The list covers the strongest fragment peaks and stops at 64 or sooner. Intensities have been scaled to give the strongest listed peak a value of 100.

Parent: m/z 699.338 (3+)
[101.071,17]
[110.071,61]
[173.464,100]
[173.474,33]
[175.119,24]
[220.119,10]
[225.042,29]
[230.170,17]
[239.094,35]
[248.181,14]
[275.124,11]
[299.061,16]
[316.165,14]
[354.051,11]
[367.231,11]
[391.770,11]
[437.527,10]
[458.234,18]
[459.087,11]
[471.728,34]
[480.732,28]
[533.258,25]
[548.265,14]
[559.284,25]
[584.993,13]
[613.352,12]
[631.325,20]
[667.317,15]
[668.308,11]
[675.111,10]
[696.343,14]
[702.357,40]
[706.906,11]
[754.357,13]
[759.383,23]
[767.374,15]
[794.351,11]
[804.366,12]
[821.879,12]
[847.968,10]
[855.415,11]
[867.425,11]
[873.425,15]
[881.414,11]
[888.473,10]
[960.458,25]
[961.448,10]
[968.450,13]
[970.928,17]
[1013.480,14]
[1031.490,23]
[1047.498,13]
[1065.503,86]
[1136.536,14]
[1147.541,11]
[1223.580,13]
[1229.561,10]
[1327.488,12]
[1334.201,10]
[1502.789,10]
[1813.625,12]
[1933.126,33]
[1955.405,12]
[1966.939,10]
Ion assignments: {"y1 +R": 175.119, "y4 +GPE": 458.234, "y5 +T": 559.284, "y6 +H": 696.343, "y7 +A": 767.374, "y8 +N": 881.414, "y9 +S": 968.450, "y10 +P": 1065.503, "y10++": 533.258, "y11 +A": 1136.536, "y12 +S": 1223.580, "b4": 631.325, "b5 +A": 702.357, "b6 +G": 759.383, "b7 +N": 873.425, "b8 +S": 960.458, "b9 +A": 1031.490, "b18++": 961.448, "y10-H2O": 1047.498, "b7-H2O": 855.415, "b9-H2O": 1013.480, "Imm-H": 110.071, "whole tag": 230.170}
Call: (tmt)-TNEGAGNSAPSNAHTGPER [firm]
Modified residues: a TMT 6/10/11-plex tag on the N-terminus; Backbone bonds with an ion: 13 of 18; Observed mass: 2094.992 Da

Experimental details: The sample analysed here came from Thermochaetoides thermophila. The sample: strain: CGMCC 3.17990; material: mycelium; medium: CCM medium; time: 3 days growth; temperature: 30, 50 and 55 °C mixed in one TMT set; fraction: 1. Proteins were cut into peptides with trypsin. Spectra from Q Exactive Plus, fragmentation method HCD.